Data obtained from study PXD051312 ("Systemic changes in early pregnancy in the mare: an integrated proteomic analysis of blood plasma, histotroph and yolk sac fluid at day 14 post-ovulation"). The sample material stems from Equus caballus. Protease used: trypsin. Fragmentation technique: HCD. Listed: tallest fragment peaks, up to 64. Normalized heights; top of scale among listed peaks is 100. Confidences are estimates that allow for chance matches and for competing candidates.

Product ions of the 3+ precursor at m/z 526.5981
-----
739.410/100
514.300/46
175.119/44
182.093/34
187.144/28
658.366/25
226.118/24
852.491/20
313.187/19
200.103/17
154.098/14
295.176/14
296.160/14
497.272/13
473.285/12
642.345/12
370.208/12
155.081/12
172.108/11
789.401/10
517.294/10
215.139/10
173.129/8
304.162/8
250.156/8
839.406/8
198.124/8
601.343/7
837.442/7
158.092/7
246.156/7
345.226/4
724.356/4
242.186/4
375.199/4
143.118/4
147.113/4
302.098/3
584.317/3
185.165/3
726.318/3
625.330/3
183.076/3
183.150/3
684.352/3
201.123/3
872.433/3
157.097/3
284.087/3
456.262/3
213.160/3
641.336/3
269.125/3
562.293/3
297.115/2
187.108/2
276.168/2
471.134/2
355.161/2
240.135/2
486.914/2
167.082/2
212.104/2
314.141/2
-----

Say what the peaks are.
175.12 y(1) +R
246.16 y(2) +A
345.23 y(3) +V
473.29 y(4) +Q
601.34 y(5) +Q
658.37 y(6) +G
789.40 y(7) +M
242.19 b(2) +LK
642.35 b(6)
158.09 y(1)-NH3
456.26 y(4)-NH3
584.32 y(5)-NH3
641.34 y(6)-NH3
284.09 internal EGD-H2O
302.10 internal EGD

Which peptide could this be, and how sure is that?
LKEGDVM(ox)MGQQVAR 95%

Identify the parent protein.
Prostaglandin reductase 1 (PTGR1, A0A9L0S2F1), residues 57 to 70.

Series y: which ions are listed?
y1, y2, y3, y4, y5, y6 and y7.

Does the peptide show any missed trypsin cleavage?
1, namely after K2.